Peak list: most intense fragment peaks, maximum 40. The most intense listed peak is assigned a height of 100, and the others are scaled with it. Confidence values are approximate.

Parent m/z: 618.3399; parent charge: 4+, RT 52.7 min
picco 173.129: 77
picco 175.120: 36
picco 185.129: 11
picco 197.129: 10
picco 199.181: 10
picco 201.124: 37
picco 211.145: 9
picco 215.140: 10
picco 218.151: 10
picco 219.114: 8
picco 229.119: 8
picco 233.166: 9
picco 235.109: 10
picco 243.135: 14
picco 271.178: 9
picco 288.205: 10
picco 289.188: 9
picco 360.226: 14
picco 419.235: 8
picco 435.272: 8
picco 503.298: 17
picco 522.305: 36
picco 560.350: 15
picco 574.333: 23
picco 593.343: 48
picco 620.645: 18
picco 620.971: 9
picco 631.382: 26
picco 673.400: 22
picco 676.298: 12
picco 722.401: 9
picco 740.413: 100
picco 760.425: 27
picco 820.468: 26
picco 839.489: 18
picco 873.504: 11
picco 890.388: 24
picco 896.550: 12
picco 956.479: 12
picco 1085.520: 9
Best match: SLEGDLEDLKGQIAQLEASLAAAK
Chance of being right: 90%
Close rivals: none in contention
Mods: none
Chemical formula: C106H180N28O39
Precursor mass error: +13.8 ppm
Matched intensity: 36%
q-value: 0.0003
Protein's organism: Cavia porcellus
Marked peaks:
| m/z | ion |
|---|---|
| 218.151 | y2 |
| 289.188 | y3 |
| 360.226 | y4 |
| 560.350 | y6 |
| 631.382 | y7 |
| 760.425 | y8 |
| 873.504 | y9 |
| 593.343 | y12 2+ |
| 201.124 | b2 |
| 271.178 | y3-H2O |
| 173.129 | a2 |

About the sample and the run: Organisms in this study: Rattus norvegicus and Cavia porcellus. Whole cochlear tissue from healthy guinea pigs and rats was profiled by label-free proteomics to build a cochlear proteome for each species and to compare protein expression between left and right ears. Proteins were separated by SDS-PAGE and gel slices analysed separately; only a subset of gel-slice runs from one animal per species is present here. Sample conditions: run type: fraction series; material: cochlea (whole tissue); health: healthy; extract: SDS-PAGE in-gel trypsin digest; fraction: gel slice 4. Digestion enzyme: trypsin. These are HCD spectra acquired on Q Exactive.